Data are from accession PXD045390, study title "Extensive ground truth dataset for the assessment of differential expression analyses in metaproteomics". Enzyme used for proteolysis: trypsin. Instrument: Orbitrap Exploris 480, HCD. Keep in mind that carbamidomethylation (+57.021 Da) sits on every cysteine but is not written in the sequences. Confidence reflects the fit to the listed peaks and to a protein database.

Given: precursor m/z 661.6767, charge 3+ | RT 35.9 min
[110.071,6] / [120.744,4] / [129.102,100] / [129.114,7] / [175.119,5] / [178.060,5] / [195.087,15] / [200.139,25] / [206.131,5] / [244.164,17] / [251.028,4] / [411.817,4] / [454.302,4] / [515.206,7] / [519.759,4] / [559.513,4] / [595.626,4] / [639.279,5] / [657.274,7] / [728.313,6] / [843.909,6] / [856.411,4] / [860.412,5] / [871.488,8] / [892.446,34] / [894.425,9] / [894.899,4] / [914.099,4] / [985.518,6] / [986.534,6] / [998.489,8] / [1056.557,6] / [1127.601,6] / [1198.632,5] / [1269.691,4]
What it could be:
1. AKPSNSEAAAANSSDKPLPK, almost certain
Modifications: none; Formula: C83H139N25O31; Calculated monoisotopic mass: 1982.0069 Da; Intensity explained: 68%; Precursor neutral mass: 1982.008 Da; Peptide ends: one end was not made by the enzyme; Order not fixed by the main ion series: A1-K2, S4-E7, S13-K16, P17-L18, P19-K20
Fragment ions: y1-H2O = 129.10, b2 = 200.14, y2 = 244.16, y4 = 454.30, PSNSE internal = 515.21, y17 2+ = 843.91, b9 = 856.41, y8 = 871.49, y18 2+ = 892.45, y9 = 985.52, b11 = 998.49, y10 = 1056.56, y11 = 1127.60, y12 = 1198.63, y13 = 1269.69